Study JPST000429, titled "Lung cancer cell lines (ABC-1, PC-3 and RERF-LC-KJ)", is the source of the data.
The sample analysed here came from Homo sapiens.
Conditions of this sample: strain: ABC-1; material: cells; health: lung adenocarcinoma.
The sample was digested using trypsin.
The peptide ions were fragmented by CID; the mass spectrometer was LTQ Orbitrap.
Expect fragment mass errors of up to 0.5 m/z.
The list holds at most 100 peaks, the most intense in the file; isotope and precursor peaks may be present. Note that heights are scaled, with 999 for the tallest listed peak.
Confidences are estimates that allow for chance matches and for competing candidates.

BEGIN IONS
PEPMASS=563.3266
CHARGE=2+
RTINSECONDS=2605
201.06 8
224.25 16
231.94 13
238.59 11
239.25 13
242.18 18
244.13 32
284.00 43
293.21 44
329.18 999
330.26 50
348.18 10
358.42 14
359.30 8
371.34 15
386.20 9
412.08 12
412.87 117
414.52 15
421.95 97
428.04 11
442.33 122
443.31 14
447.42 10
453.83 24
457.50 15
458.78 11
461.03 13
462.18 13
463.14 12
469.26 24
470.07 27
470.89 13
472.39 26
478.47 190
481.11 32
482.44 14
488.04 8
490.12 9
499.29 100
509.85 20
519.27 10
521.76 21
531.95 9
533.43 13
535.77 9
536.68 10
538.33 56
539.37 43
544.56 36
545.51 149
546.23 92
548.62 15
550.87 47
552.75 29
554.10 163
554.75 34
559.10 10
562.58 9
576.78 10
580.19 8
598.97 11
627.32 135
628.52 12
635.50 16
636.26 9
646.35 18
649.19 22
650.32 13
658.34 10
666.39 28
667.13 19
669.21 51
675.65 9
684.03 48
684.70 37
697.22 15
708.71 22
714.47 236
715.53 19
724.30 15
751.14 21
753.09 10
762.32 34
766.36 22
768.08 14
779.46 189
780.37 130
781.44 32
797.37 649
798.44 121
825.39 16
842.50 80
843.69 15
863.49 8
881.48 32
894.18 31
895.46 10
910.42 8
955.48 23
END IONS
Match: no peptide assigned
Measured neutral mass: 1124.639 Da